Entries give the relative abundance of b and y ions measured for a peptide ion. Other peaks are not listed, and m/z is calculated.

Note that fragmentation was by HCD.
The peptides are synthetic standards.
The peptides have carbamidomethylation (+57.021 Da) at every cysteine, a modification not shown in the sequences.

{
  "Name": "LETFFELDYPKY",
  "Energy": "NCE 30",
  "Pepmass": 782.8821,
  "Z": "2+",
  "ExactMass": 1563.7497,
  "msms": [[243.134, 100, "b2"], [310.176, 24, "y2"], [344.182, 33, "b3"], [407.229, 100, "y3"], [570.292, 36, "y4"], [685.319, 14, "y5"], [767.361, 5, "b6"], [798.403, 26, "y6"], [927.446, 39, "y7"], [1074.514, 56, "y8"], [1221.583, 26, "y9"], [1322.630, 32, "y10"], [1451.673, 6, "y11"]]
}

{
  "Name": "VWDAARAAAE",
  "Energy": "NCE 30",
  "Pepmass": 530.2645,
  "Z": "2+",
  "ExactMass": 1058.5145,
  "msms": [[148.060, 17, "y1"], [219.098, 11, "y2"], [286.155, 24, "b2"], [401.182, 7, "b3"], [421.219, 1, "b8++"], [472.219, 13, "b4"], [480.730, 5, "y9++"], [517.273, 3, "y5"], [588.310, 10, "y6"], [659.347, 23, "y7"], [699.357, 1, "b6"], [770.394, 1, "b7"], [774.374, 100, "y8"], [841.432, 7, "b8"], [912.469, 6, "b9"], [960.453, 15, "y9"]]
}

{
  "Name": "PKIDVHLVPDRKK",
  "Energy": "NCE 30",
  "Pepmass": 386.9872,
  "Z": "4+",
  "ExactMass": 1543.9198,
  "msms": [[147.113, 21, "y1"], [216.158, 25, "y3++"], [226.155, 20, "b2"], [227.637, 2, "b4++"], [275.208, 3, "y2"], [322.198, 42, "y5++"], [331.538, 31, "y8+++"], [339.239, 6, "b3"], [345.700, 22, "b6++"], [364.561, 29, "y9+++"], [371.732, 7, "y6++"], [402.242, 11, "b7++"], [402.903, 3, "y10+++"], [428.274, 9, "y7++"], [431.309, 11, "y3"], [440.598, 10, "y11+++"], [451.777, 3, "b8++"], [454.266, 26, "b4"], [466.945, 3, "b12+++"], [483.296, 9, "y12+++"], [496.804, 22, "y8++"], [546.336, 15, "y4"], [553.334, 3, "b5"], [557.816, 1, "b10++"], [603.851, 17, "y10++"], [643.389, 100, "y5"], [660.393, 9, "y11++"], [690.393, 6, "b6"], [724.441, 3, "y12++"], [742.457, 20, "y6"], [855.541, 12, "y7"], [902.546, 1, "b8"]]
}